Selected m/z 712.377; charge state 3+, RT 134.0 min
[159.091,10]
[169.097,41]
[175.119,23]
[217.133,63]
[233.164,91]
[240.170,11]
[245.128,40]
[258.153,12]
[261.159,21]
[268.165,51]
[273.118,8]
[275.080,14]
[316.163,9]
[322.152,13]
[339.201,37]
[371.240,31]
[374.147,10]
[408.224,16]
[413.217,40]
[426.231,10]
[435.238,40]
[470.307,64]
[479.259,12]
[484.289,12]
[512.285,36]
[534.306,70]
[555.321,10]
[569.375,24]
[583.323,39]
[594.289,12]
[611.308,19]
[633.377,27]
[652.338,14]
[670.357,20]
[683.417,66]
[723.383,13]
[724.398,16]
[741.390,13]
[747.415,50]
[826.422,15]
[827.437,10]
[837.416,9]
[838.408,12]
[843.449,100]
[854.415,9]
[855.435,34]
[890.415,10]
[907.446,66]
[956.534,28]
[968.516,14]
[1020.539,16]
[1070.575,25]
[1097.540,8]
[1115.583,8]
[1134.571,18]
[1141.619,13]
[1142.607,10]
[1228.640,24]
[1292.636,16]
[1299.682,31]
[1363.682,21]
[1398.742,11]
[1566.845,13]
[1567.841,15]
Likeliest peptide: FIPFPAVASANIC(cam)NVVLM(ox)R
P(correct): 99%
Modifications: carbamidomethylation on C13 and oxidation on M18
Theoretical neutral mass: 2134.1067 Da
Explained intensity: 72%
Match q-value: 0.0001
Taxon: Mytilus edulis
Neutral mass: 2134.109 Da
Residues whose order the peaks leave open: F1-I2, P3-V7, S9-A10
Fragment annotation: y1+ = 175.119, a2+ = 233.164, y2-CH4SO+ = 258.153, b2+ = 261.159, internal-PAV = 268.165, internal-SAN = 273.118, internal-FPA = 316.163, y2+ = 322.152, internal-PAVA = 339.201, y3-CH4SO+ = 371.240, internal-C(cam)NV = 374.147, internal-PFPA = 413.217, internal-PAVAS = 426.231, y3+ = 435.238, y4-CH4SO+ = 470.307, internal-PFPAV = 512.285, y4+ = 534.306, y5-CH4SO+ = 569.375, internal-PFPAVA = 583.323, y5+ = 633.377, y6-CH4SO+ = 683.417, y6+ = 747.415, y7-CH4SO+ = 843.449, y7-NH3+ = 890.415, y7+ = 907.446, y8-CH4SO+ = 956.534, y8+ = 1020.539, y9-CH4SO+ = 1070.575, b11+ = 1115.583, y9+ = 1134.571, y10-CH4SO+ = 1141.619, y11-CH4SO+ = 1228.640, y11+ = 1292.636, y12-CH4SO+ = 1299.682, y12+ = 1363.682, y13-CH4SO+ = 1398.742, y15-CH4SO+ = 1566.845, y15-CH4SO+ isotope = 1567.841

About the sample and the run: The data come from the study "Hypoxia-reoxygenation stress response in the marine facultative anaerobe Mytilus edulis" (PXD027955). The sample was obtained from Mytilus edulis. Experimental condition: material: digestive gland mitochondria; extract: phosphoprotein enrichment; treatment: hypoxia-reoxygenation (10 min anoxia, 15 min reoxygenation). Enzyme: trypsin. Run on Q Exactive.